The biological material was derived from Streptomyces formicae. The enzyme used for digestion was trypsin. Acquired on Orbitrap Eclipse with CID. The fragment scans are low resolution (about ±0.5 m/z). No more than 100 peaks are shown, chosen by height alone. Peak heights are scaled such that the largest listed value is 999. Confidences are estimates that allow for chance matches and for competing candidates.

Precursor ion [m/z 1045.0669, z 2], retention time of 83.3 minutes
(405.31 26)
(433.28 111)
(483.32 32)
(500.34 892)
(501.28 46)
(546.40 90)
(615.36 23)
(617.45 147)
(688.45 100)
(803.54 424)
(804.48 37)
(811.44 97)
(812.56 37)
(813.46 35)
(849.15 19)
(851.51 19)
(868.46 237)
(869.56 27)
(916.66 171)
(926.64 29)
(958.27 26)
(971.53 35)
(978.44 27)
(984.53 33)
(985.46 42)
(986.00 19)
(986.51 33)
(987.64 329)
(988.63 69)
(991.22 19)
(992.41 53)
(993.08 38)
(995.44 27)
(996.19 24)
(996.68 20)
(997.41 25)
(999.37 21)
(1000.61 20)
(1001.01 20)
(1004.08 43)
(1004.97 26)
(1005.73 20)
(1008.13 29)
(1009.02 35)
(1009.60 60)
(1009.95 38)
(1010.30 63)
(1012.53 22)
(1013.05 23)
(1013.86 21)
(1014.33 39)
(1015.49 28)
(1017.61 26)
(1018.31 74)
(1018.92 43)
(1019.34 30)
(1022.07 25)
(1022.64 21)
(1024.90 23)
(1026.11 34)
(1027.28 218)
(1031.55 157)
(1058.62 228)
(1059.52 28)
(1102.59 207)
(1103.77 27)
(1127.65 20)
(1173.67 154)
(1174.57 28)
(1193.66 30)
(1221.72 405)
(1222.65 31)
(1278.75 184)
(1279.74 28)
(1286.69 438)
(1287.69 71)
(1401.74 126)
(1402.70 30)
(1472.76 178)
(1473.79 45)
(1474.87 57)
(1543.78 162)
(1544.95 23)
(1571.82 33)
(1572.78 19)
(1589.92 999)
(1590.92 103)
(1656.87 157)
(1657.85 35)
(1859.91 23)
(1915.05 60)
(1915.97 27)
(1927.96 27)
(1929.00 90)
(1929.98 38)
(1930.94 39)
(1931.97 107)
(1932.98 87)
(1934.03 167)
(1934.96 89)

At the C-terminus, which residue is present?
R = arginine.

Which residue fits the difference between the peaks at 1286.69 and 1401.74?
The gap equals 115.05 and corresponds to aspartate (D), which has a residue mass of 115.03.

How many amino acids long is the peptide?
Length: 17 residues.

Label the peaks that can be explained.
{"500.34": "y4", "615.36": "y5 +D", "811.44": "y7 +PV", "868.46": "y8 +G", "1031.55": "y9 +Y", "1102.59": "y10 +A", "1173.67": "y11 +A", "1286.69": "y12 +L", "1401.74": "y13 +D", "1472.76": "y14 +A", "1543.78": "y15 +A", "1656.87": "y16 +L", "433.28": "b1 +(tmtpro)-Q", "546.40": "b2 +L", "617.45": "b3 +A", "688.45": "b4 +A", "803.54": "b5 +D", "916.66": "b6 +L", "987.64": "b7 +A", "1058.62": "b8 +A", "1221.72": "b9 +Y", "1278.75": "b10 +G", "1474.87": "b12 +PV", "1589.92": "b13 +D", "1915.05": "b16 +PVE", "483.32": "y4-NH3", "851.51": "y8-NH3", "1571.82": "b13-H2O", "405.31": "a1", "501.28": "y4 isotope", "804.48": "b5 isotope", "812.56": "y7 isotope", "869.56": "y8 isotope", "988.63": "b7 isotope", "1059.52": "b8 isotope", "1103.77": "y10 isotope", "1174.57": "y11 isotope", "1222.65": "b9 isotope", "1279.74": "b10 isotope", "1287.69": "y12 isotope", "1402.70": "y13 isotope", "1473.79": "y14 isotope", "1544.95": "y15 isotope", "1590.92": "b13 isotope", "1657.85": "y16 isotope", "1915.97": "b16 isotope"}

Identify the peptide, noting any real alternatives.
- (tmtpro)-QLAADLAAYGPVDPVER [0.99]

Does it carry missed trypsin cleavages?
Missed cleavages: none.

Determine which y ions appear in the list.
y4, y5, y7, y8, y9, y10, y11, y12, y13, y14, y15 and y16.

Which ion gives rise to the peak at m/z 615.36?
m/z 615.36 is due to y5, that is, the last 5 residues (DPVER), charge 1+.

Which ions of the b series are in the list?
b1, b2, b3, b4, b5, b6, b7, b8, b9, b10, b12, b13 and b16.